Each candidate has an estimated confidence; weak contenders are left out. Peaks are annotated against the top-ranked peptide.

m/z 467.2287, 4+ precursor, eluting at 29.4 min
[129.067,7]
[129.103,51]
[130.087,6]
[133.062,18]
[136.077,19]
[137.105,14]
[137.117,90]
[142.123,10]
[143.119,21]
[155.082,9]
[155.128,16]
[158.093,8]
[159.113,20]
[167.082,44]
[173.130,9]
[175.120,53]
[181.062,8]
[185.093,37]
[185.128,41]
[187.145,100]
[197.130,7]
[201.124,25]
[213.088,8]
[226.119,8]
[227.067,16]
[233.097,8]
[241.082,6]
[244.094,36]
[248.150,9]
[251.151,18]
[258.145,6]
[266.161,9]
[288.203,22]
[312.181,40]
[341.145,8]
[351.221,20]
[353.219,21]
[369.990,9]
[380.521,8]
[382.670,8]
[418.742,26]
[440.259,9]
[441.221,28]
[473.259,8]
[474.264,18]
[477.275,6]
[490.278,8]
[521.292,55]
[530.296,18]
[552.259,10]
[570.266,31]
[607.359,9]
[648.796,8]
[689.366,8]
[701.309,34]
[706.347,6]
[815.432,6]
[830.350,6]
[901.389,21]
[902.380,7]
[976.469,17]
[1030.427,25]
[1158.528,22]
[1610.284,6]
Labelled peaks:
y1 +R	175.120
y2 +H	312.181
y3 +E	441.221
y4 +E	570.266
y5 +M	701.309
y6 +E	830.350
y7 +A	901.389
y8 +E	1030.427
y9 +K	1158.528
b7(2+)	418.742
y1-NH3	158.093
y4-H2O	552.259
b2-H2O	197.130
a2	187.145
Possible identities:
#1 TIDQIHKEAEMEEHR | almost certain
Modified residues: none
Theoretical neutral mass: 1864.8738 Da
Intensity explained: 33%
Protein's organism: Homo sapiens
Measured neutral mass: 1864.886 Da

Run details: Taxonomy: Homo sapiens. The sample: material: cultured colon cancer cells; method: Q Exactive LC-MS/MS. enzyme=trypsin. Note that fragmentation was by HCD.